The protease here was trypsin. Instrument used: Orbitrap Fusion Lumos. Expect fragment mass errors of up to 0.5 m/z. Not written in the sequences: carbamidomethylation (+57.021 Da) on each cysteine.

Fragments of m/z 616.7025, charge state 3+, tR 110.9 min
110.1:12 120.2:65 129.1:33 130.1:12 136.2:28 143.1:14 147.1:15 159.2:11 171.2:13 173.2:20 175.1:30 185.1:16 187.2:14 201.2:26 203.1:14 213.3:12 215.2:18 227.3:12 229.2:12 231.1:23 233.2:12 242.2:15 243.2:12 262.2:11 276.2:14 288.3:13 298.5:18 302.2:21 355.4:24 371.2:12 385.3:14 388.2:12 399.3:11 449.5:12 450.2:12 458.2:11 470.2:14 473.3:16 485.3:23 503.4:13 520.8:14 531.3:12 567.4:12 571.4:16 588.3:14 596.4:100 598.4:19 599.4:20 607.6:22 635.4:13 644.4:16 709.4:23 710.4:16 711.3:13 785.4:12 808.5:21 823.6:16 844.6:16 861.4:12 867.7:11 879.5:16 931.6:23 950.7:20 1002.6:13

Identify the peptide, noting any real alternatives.
LSLSEAALLAAVLPNPIR [firm]

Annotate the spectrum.
596.4 is y5, 175.1 is y1, 201.2 is b2, 355.4 is y6 2+, 485.3 is b10 2+, 709.4 is y6, 808.5 is y7, 950.7 is y9, 173.2 is a2, 644.4 is a7, 879.5 is y8, 385.3 is y3, 520.8 is b11 2+, 288.3 is y2, 785.4 is b8

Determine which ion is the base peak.
m/z 596.4 is labelled y5, which refers to the last 5 residues (PNPIR), charge 1+.

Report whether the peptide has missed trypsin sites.
None.